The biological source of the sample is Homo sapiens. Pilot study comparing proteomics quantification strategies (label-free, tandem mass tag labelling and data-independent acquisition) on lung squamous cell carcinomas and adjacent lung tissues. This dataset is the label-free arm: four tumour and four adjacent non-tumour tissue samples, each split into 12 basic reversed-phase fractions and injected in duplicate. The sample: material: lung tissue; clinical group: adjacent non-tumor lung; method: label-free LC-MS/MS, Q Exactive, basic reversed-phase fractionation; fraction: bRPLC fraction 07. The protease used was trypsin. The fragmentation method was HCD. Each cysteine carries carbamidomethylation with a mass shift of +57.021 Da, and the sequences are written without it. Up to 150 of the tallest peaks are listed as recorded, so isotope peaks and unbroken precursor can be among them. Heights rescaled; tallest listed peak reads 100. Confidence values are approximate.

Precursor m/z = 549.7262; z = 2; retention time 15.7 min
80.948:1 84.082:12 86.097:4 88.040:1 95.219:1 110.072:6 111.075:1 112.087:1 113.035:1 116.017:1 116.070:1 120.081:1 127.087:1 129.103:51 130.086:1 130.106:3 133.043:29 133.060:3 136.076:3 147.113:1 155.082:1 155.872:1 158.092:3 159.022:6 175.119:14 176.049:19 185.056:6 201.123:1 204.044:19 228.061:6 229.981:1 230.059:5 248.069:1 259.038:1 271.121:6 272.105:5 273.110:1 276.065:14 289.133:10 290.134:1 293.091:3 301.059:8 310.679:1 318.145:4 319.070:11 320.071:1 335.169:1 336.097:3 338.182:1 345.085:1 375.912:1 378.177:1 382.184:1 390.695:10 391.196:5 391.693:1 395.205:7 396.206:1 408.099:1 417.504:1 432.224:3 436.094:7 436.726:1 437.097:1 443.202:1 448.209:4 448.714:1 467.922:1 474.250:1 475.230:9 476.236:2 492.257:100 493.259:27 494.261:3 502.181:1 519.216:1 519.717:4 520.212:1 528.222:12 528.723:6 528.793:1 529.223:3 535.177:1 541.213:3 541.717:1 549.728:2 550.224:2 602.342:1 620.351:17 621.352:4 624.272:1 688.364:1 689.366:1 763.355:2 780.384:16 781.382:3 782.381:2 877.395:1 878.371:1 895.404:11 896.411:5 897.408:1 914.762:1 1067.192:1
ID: [Carbamyl]-CDCKPGYR
Confidence: 0.99
Modified residues: carbamylation on the N-terminus | Intensity explained: 69% | Backbone bonds with an ion: 7 of 7 | Protein match: Fibrillin-1 (FBN1, P35555) | Residues: 1833-1840
Fragment ions: 84.082 -> immonium K-NH3; 88.040 -> immonium D; 112.087 -> immonium R-NH3; 127.087 -> PG-CO internal; 133.043 -> immonium C(cam); 136.076 -> immonium Y; 155.082 -> PG internal; 158.092 -> y1-NH3; 175.119 -> y1; 176.049 -> a1; 204.044 -> b1; 248.069 -> DC-CO internal; 276.065 -> DC internal; 289.133 -> CK internal; 290.134 -> CK internal+i; 301.059 -> b2-H2O; 310.679 -> y5^2; 318.145 -> PGY internal; 319.070 -> b2; 320.071 -> b2+i; 338.182 -> y2; 378.177 -> y3-NH3; 382.184 -> y6-NH3^2; 390.695 -> y6^2; 391.196 -> y6^2+i; 395.205 -> y3; 396.206 -> y3+i; 448.209 -> y7^2; 448.714 -> y7^2+i; 474.250 -> y4-H2O; 475.230 -> y4-NH3; 476.236 -> y4-NH3+i; 492.257 -> y4; 493.259 -> y4+i; 494.261 -> y4+2i; 541.213 -> prec-NH3^2; 541.717 -> prec-NH3^2+i; 549.728 -> prec^2; 620.351 -> y5; 621.352 -> y5+i; 763.355 -> y6-NH3; 780.384 -> y6; 781.382 -> y6+i; 782.381 -> y6+2i; 877.395 -> y7-H2O; 895.404 -> y7; 896.411 -> y7+i; 897.408 -> y7+2i